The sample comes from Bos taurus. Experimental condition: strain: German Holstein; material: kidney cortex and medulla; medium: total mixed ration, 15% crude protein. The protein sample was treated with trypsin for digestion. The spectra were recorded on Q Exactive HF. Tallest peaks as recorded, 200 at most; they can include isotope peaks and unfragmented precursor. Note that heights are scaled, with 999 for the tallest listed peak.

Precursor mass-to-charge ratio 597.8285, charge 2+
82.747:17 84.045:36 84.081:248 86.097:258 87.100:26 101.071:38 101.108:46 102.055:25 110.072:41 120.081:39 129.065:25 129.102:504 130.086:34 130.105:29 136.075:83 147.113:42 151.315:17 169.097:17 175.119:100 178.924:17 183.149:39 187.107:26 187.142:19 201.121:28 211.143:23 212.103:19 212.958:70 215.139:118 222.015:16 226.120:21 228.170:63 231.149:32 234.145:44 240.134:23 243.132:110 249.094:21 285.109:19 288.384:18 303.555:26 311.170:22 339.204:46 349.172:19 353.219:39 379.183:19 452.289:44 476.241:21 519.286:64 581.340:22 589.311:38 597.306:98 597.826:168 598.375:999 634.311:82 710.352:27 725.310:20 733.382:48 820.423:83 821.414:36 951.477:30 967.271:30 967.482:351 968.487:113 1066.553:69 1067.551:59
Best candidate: KVFSVDISGSR, 99%
Modifications: none
Calculated monoisotopic mass: 1193.6404 Da
Mass error: +1.7 ppm
Intensity explained: 38%
Backbone bonds with an ion: 7 of 10
From protein: Low-density lipoprotein receptor-related protein 2 (LRP2, F1N6H1)
Protein's organism: Bos taurus
Order taken from the database: I7-S10
Fragment annotation:
  175.12 y1
  519.29 y5
  634.31 y6
  733.38 y7
  820.42 y8
  967.48 y9
  1066.55 y10
  228.17 b2
  211.14 b2-NH3
  101.11 a1
  589.31 p-NH3²⁺
  597.83 p²⁺
  84.08 imm(K-NH3)
  86.10 imm(L/I)
  120.08 imm(F)
  87.10 imm(L/I) isotope
  968.49 y9 isotope
  1067.55 y10 isotope